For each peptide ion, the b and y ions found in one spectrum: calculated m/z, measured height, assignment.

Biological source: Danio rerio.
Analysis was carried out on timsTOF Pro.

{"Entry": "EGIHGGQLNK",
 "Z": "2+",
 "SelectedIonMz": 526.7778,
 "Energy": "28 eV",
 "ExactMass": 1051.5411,
 "peaks": [[261.1557,999,"y2"],[374.2398,801,"y3"],[753.4002,777,"y7"],[437.2143,728,"b4"],[559.3198,604,"y5"],[551.2573,481,"b6"],[616.3413,481,"y6"],[494.2358,345,"b5"],[792.3999,271,"b8"],[906.4428,259,"b9"],[679.3158,111,"b7"]]}

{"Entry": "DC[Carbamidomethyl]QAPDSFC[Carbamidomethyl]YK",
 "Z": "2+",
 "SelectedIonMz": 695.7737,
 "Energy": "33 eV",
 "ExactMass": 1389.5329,
 "peaks": [[276.0649,999,"b2"],[617.2752,710,"y4"],[475.1606,698,"b4"],[916.3869,635,"y7"],[310.1761,402,"y2"],[404.1234,364,"b3"],[987.4241,314,"y8"],[819.3342,239,"y6"],[470.2068,226,"y3"],[1115.4827,138,"y9"],[774.2723,88,"b7"],[704.3073,69,"y5"],[1081.3713,57,"b9"]]}

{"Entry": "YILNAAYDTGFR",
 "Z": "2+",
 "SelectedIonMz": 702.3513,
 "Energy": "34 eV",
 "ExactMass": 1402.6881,
 "peaks": [[758.3468,999,"y6"],[575.3188,739,"b5"],[900.4210,739,"y8"],[277.1547,694,"b2"],[1014.4639,684,"y9"],[829.3839,495,"y7"],[480.2565,460,"y4"],[595.2834,425,"y5"],[1127.5480,415,"y10"],[390.2387,345,"b3"],[504.2816,220,"b4"],[1240.6321,145,"y11"],[379.2088,115,"y3"],[646.3559,50,"b6"],[1025.4939,50,"b9"],[924.4462,45,"b8"]]}

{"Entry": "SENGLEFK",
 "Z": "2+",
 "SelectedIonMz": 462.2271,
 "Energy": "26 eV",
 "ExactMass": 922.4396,
 "peaks": [[707.3723,999,"y6"],[536.3079,452,"y4"],[593.3293,408,"y5"],[294.1812,400,"y2"],[423.2238,339,"y3"],[630.2729,339,"b6"],[388.1463,313,"b4"],[501.2303,278,"b5"],[836.4149,78,"y7"]]}